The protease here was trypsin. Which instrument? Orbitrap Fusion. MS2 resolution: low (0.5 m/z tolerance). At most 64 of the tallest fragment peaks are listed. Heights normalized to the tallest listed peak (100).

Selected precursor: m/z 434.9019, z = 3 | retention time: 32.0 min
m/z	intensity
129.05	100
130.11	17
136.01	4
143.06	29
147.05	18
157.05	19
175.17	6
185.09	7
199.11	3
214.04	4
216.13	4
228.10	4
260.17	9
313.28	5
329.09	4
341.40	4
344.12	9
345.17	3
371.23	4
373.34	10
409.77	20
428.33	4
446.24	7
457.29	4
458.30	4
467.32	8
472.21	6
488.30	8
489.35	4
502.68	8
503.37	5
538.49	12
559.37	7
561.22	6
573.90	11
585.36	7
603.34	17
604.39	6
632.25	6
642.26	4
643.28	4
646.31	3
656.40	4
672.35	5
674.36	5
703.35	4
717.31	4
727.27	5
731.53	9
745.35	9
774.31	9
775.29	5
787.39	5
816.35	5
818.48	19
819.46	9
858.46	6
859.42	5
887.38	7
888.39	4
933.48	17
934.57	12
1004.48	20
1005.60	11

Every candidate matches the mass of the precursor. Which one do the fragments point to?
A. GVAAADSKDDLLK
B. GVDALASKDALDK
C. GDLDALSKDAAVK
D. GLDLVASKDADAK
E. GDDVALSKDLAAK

Option A, GVAAADSKDDLLK. Matched b and y ion counts: 17 for A, 7 for B, 6 for C, 3 for D and 2 for E.

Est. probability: 99%
Fragment assignments:
129.05: a2 or y1-H2O
409.77: y7(2+)
1004.48: y9
818.48: y7
157.05: b2
147.05: y1
603.34: y5
933.48: y8
538.49: y10(2+)
934.57: y8+i
1005.60: y9+i
573.90: y11(2+)
373.34: y3
819.46: y7+i
731.53: y6
260.17: y2
502.68: y9(2+)
488.30: y4
585.36: y5-H2O
604.39: y5+i
228.10: b3